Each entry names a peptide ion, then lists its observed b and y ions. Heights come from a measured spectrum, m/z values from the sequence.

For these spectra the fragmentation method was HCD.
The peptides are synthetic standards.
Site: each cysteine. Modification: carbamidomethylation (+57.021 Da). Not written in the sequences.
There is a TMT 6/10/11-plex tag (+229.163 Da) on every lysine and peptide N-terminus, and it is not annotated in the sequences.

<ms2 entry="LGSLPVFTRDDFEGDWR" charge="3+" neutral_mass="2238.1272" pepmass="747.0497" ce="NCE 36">
<peaks>
  <p mass="175.119" h="120" ann="y1"/>
  <p mass="343.254" h="70" ann="b1"/>
  <p mass="361.198" h="999" ann="y2"/>
  <p mass="400.276" h="20" ann="b2"/>
  <p mass="487.308" h="90" ann="b3"/>
  <p mass="533.247" h="50" ann="y4"/>
  <p mass="600.392" h="190" ann="b4"/>
  <p mass="600.869" h="20" ann="b9++"/>
  <p mass="658.382" h="50" ann="b10++"/>
  <p mass="662.289" h="20" ann="y5"/>
  <p mass="697.445" h="20" ann="b5"/>
  <p mass="715.896" h="190" ann="b11++"/>
  <p mass="789.430" h="20" ann="b12++"/>
  <p mass="796.513" h="80" ann="b6"/>
  <p mass="809.358" h="90" ann="y6"/>
  <p mass="820.379" h="20" ann="y13++"/>
  <p mass="853.951" h="60" ann="b13++"/>
  <p mass="882.462" h="30" ann="b14++"/>
  <p mass="924.385" h="40" ann="y7"/>
  <p mass="939.975" h="739" ann="b15++"/>
  <p mass="943.581" h="30" ann="b7"/>
  <p mass="948.947" h="50" ann="y16++"/>
  <p mass="1033.015" h="30" ann="b16++"/>
  <p mass="1039.412" h="40" ann="y8"/>
</peaks>
</ms2>

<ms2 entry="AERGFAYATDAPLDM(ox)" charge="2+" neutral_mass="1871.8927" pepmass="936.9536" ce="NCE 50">
<peaks>
  <p mass="166.053" h="999" ann="y1"/>
  <p mass="281.080" h="679" ann="y2"/>
  <p mass="301.207" h="869" ann="b1"/>
  <p mass="394.164" h="70" ann="y3"/>
  <p mass="430.250" h="619" ann="b2"/>
  <p mass="491.217" h="50" ann="y4"/>
  <p mass="512.774" h="260" ann="b7++"/>
  <p mass="548.293" h="150" ann="b8++"/>
  <p mass="586.351" h="180" ann="b3"/>
  <p mass="598.817" h="50" ann="b9++"/>
  <p mass="643.372" h="60" ann="b4"/>
  <p mass="656.330" h="290" ann="b10++"/>
  <p mass="790.441" h="70" ann="b5"/>
  <p mass="861.478" h="110" ann="b6"/>
  <p mass="1024.541" h="70" ann="b7"/>
  <p mass="1095.578" h="30" ann="b8"/>
  <p mass="1196.626" h="30" ann="b9"/>
  <p mass="1311.653" h="90" ann="b10"/>
</peaks>
</ms2>

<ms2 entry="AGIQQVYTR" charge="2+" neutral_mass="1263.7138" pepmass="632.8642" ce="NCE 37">
<peaks>
  <p mass="175.119" h="789" ann="y1"/>
  <p mass="276.167" h="130" ann="y2"/>
  <p mass="301.207" h="330" ann="b1"/>
  <p mass="358.229" h="330" ann="b2"/>
  <p mass="439.230" h="160" ann="y3"/>
  <p mass="471.313" h="599" ann="b3"/>
  <p mass="538.298" h="100" ann="y4"/>
  <p mass="599.371" h="639" ann="b4"/>
  <p mass="666.357" h="120" ann="y5"/>
  <p mass="727.430" h="999" ann="b5"/>
  <p mass="794.416" h="210" ann="y6"/>
  <p mass="826.498" h="519" ann="b6"/>
  <p mass="907.500" h="70" ann="y7"/>
  <p mass="964.521" h="400" ann="y8"/>
  <p mass="989.562" h="170" ann="b7"/>
</peaks>
</ms2>

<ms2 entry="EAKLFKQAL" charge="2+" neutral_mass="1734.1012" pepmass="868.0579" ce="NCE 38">
<peaks>
  <p mass="359.213" h="290" ann="b1"/>
  <p mass="430.250" h="150" ann="b2"/>
  <p mass="450.800" h="50" ann="b4++"/>
  <p mass="524.334" h="40" ann="b5++"/>
  <p mass="653.437" h="40" ann="y7++"/>
  <p mass="688.456" h="300" ann="y4"/>
  <p mass="688.955" h="629" ann="y8++"/>
  <p mass="702.963" h="659" ann="b6++"/>
  <p mass="766.992" h="999" ann="b7++"/>
  <p mass="787.508" h="440" ann="b3"/>
  <p mass="802.511" h="579" ann="b8++"/>
  <p mass="835.524" h="290" ann="y5"/>
  <p mass="900.592" h="280" ann="b4"/>
  <p mass="948.608" h="230" ann="y6"/>
  <p mass="1047.660" h="190" ann="b5"/>
  <p mass="1305.866" h="80" ann="y7"/>
  <p mass="1376.903" h="190" ann="y8"/>
  <p mass="1404.918" h="50" ann="b6"/>
</peaks>
</ms2>

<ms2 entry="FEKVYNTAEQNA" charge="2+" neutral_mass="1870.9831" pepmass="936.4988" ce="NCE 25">
<peaks>
  <p mass="204.098" h="50" ann="y2"/>
  <p mass="332.156" h="90" ann="y3"/>
  <p mass="377.239" h="40" ann="b1"/>
  <p mass="461.199" h="40" ann="y4"/>
  <p mass="506.281" h="50" ann="b2"/>
  <p mass="532.236" h="30" ann="y5"/>
  <p mass="620.361" h="120" ann="b6++"/>
  <p mass="633.284" h="40" ann="y6"/>
  <p mass="670.884" h="180" ann="b7++"/>
  <p mass="706.403" h="290" ann="b8++"/>
  <p mass="770.924" h="689" ann="b9++"/>
  <p mass="834.953" h="999" ann="b10++"/>
  <p mass="891.975" h="919" ann="b11++"/>
  <p mass="962.608" h="110" ann="b4"/>
  <p mass="1125.671" h="100" ann="b5"/>
  <p mass="1239.714" h="60" ann="b6"/>
  <p mass="1340.761" h="60" ann="b7"/>
  <p mass="1411.799" h="60" ann="b8"/>
  <p mass="1540.841" h="90" ann="b9"/>
</peaks>
</ms2>

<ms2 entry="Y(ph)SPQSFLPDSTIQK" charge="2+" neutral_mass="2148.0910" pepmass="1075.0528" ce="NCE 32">
<peaks>
  <p mass="376.276" h="300" ann="y1"/>
  <p mass="473.200" h="260" ann="b1"/>
  <p mass="504.334" h="270" ann="y2"/>
  <p mass="560.232" h="320" ann="b2"/>
  <p mass="617.418" h="90" ann="y3"/>
  <p mass="718.466" h="60" ann="y4"/>
  <p mass="785.343" h="190" ann="b4"/>
  <p mass="795.440" h="20" ann="y12++"/>
  <p mass="805.498" h="390" ann="y5"/>
  <p mass="838.956" h="10" ann="y13++"/>
  <p mass="872.375" h="60" ann="b5"/>
  <p mass="920.525" h="40" ann="y6"/>
  <p mass="1017.578" h="999" ann="y7"/>
  <p mass="1019.444" h="140" ann="b6"/>
  <p mass="1130.662" h="210" ann="y8"/>
  <p mass="1132.528" h="549" ann="b7"/>
  <p mass="1277.730" h="70" ann="y9"/>
  <p mass="1344.607" h="160" ann="b9"/>
  <p mass="1364.762" h="130" ann="y10"/>
  <p mass="1589.874" h="120" ann="y12"/>
  <p mass="1645.771" h="20" ann="b12"/>
  <p mass="1676.906" h="60" ann="y13"/>
  <p mass="1773.830" h="30" ann="b13"/>
</peaks>
</ms2>

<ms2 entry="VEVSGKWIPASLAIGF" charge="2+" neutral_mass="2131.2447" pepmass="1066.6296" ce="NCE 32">
<peaks>
  <p mass="166.086" h="10" ann="y1"/>
  <p mass="223.108" h="20" ann="y2"/>
  <p mass="329.239" h="80" ann="b1"/>
  <p mass="336.192" h="20" ann="y3"/>
  <p mass="458.281" h="110" ann="b2"/>
  <p mass="557.350" h="50" ann="b3"/>
  <p mass="644.382" h="40" ann="b4"/>
  <p mass="679.416" h="779" ann="b8++"/>
  <p mass="727.942" h="30" ann="b9++"/>
  <p mass="763.461" h="190" ann="b10++"/>
  <p mass="775.435" h="110" ann="y8"/>
  <p mass="806.977" h="380" ann="b11++"/>
  <p mass="863.519" h="420" ann="b12++"/>
  <p mass="899.037" h="999" ann="b13++"/>
  <p mass="955.579" h="400" ann="b14++"/>
  <p mass="984.090" h="170" ann="b15++"/>
  <p mass="1244.740" h="70" ann="b7"/>
  <p mass="1357.824" h="180" ann="b8"/>
</peaks>
</ms2>

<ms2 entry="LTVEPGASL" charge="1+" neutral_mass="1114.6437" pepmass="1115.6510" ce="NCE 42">
<peaks>
  <p mass="132.102" h="10" ann="y1"/>
  <p mass="219.134" h="50" ann="y2"/>
  <p mass="343.254" h="729" ann="b1"/>
  <p mass="444.245" h="50" ann="y5"/>
  <p mass="444.302" h="999" ann="b2"/>
  <p mass="543.370" h="230" ann="b3"/>
  <p mass="672.413" h="130" ann="b4"/>
  <p mass="769.466" h="10" ann="b5"/>
  <p mass="826.487" h="20" ann="b6"/>
</peaks>
</ms2>

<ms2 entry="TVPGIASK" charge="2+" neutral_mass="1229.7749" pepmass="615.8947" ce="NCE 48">
<peaks>
  <p mass="331.218" h="999" ann="b1"/>
  <p mass="376.276" h="170" ann="y1"/>
  <p mass="430.286" h="240" ann="b2"/>
  <p mass="463.308" h="220" ann="y2"/>
  <p mass="534.345" h="200" ann="y3"/>
  <p mass="584.361" h="80" ann="b4"/>
  <p mass="647.429" h="40" ann="y4"/>
  <p mass="697.445" h="20" ann="b5"/>
  <p mass="704.450" h="60" ann="y5"/>
  <p mass="801.503" h="190" ann="y6"/>
  <p mass="900.572" h="20" ann="y7"/>
</peaks>
</ms2>

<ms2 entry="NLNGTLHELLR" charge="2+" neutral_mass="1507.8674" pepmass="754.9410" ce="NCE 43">
<peaks>
  <p mass="175.119" h="959" ann="y1"/>
  <p mass="288.203" h="80" ann="y2"/>
  <p mass="344.213" h="999" ann="b1"/>
  <p mass="401.287" h="360" ann="y3"/>
  <p mass="457.297" h="230" ann="b2"/>
  <p mass="490.280" h="400" ann="b7++"/>
  <p mass="554.801" h="300" ann="b8++"/>
  <p mass="571.340" h="320" ann="b3"/>
  <p mass="628.362" h="210" ann="b4"/>
  <p mass="667.389" h="210" ann="y5"/>
  <p mass="729.409" h="789" ann="b5"/>
  <p mass="780.473" h="110" ann="y6"/>
  <p mass="842.493" h="989" ann="b6"/>
  <p mass="938.542" h="180" ann="y8"/>
  <p mass="1052.585" h="150" ann="y9"/>
  <p mass="1165.669" h="110" ann="y10"/>
</peaks>
</ms2>

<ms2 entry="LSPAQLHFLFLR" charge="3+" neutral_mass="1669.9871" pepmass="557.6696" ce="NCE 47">
<peaks>
  <p mass="175.119" h="400" ann="y1"/>
  <p mass="288.203" h="70" ann="y2"/>
  <p mass="343.254" h="370" ann="b1"/>
  <p mass="416.745" h="30" ann="y6++"/>
  <p mass="430.286" h="999" ann="b2"/>
  <p mass="435.271" h="100" ann="y3"/>
  <p mass="488.793" h="40" ann="b7++"/>
  <p mass="527.339" h="30" ann="b3"/>
  <p mass="548.355" h="210" ann="y4"/>
  <p mass="562.327" h="10" ann="b8++"/>
  <p mass="598.376" h="490" ann="b4"/>
  <p mass="695.424" h="380" ann="y5"/>
  <p mass="726.435" h="420" ann="b5"/>
  <p mass="832.483" h="150" ann="y6"/>
  <p mass="839.519" h="110" ann="b6"/>
  <p mass="945.567" h="50" ann="y7"/>
</peaks>
</ms2>

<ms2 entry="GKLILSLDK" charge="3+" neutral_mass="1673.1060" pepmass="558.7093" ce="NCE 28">
<peaks>
  <p mass="322.728" h="100" ann="b2++"/>
  <p mass="376.276" h="509" ann="y1"/>
  <p mass="379.270" h="200" ann="b3++"/>
  <p mass="435.812" h="909" ann="b4++"/>
  <p mass="491.303" h="280" ann="y2"/>
  <p mass="492.355" h="999" ann="b5++"/>
  <p mass="535.871" h="400" ann="b6++"/>
  <p mass="592.413" h="370" ann="b7++"/>
  <p mass="604.387" h="170" ann="y3"/>
  <p mass="649.926" h="619" ann="b8++"/>
  <p mass="691.419" h="330" ann="y4"/>
  <p mass="804.503" h="280" ann="y5"/>
  <p mass="917.587" h="40" ann="y6"/>
</peaks>
</ms2>

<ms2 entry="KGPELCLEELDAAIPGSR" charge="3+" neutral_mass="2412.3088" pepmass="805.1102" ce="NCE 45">
<peaks>
  <p mass="175.119" h="380" ann="y1"/>
  <p mass="262.151" h="60" ann="y2"/>
  <p mass="294.218" h="60" ann="b1++"/>
  <p mass="319.172" h="40" ann="y3"/>
  <p mass="322.728" h="170" ann="b2++"/>
  <p mass="371.255" h="40" ann="b3++"/>
  <p mass="416.225" h="729" ann="y4"/>
  <p mass="435.776" h="999" ann="b4++"/>
  <p mass="492.318" h="280" ann="b5++"/>
  <p mass="529.309" h="100" ann="y5"/>
  <p mass="572.333" h="589" ann="b6++"/>
  <p mass="587.428" h="170" ann="b1"/>
  <p mass="600.346" h="110" ann="y6"/>
  <p mass="628.875" h="150" ann="b7++"/>
  <p mass="644.450" h="70" ann="b2"/>
  <p mass="671.383" h="739" ann="y7"/>
  <p mass="693.397" h="270" ann="b8++"/>
  <p mass="757.918" h="170" ann="b9++"/>
  <p mass="786.410" h="160" ann="y8"/>
  <p mass="814.460" h="20" ann="b10++"/>
  <p mass="870.545" h="160" ann="b4"/>
  <p mass="871.974" h="70" ann="b11++"/>
  <p mass="899.495" h="130" ann="y9"/>
  <p mass="983.629" h="70" ann="b5"/>
  <p mass="1028.537" h="80" ann="y10"/>
  <p mass="1143.660" h="30" ann="b6"/>
  <p mass="1157.580" h="60" ann="y11"/>
  <p mass="1270.664" h="30" ann="y12"/>
  <p mass="1430.694" h="20" ann="y13"/>
  <p mass="1543.778" h="10" ann="y14"/>
</peaks>
</ms2>

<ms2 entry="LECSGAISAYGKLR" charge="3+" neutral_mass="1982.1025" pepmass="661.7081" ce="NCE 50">
<peaks>
  <p mass="175.119" h="799" ann="y1"/>
  <p mass="288.203" h="120" ann="y2"/>
  <p mass="343.254" h="899" ann="b1"/>
  <p mass="433.276" h="20" ann="y5++"/>
  <p mass="468.795" h="10" ann="y6++"/>
  <p mass="472.297" h="879" ann="b2"/>
  <p mass="512.311" h="30" ann="y7++"/>
  <p mass="632.328" h="400" ann="b3"/>
  <p mass="645.461" h="10" ann="y3"/>
  <p mass="702.482" h="90" ann="y4"/>
  <p mass="719.360" h="380" ann="b4"/>
  <p mass="776.381" h="999" ann="b5"/>
  <p mass="847.418" h="460" ann="b6"/>
  <p mass="865.546" h="90" ann="y5"/>
  <p mass="936.583" h="100" ann="y6"/>
  <p mass="960.502" h="70" ann="b7"/>
  <p mass="1023.615" h="190" ann="y7"/>
  <p mass="1047.534" h="50" ann="b8"/>
  <p mass="1136.699" h="50" ann="y8"/>
  <p mass="1207.736" h="20" ann="y9"/>
  <p mass="1264.757" h="50" ann="y10"/>
  <p mass="1351.790" h="40" ann="y11"/>
  <p mass="1511.820" h="10" ann="y12"/>
</peaks>
</ms2>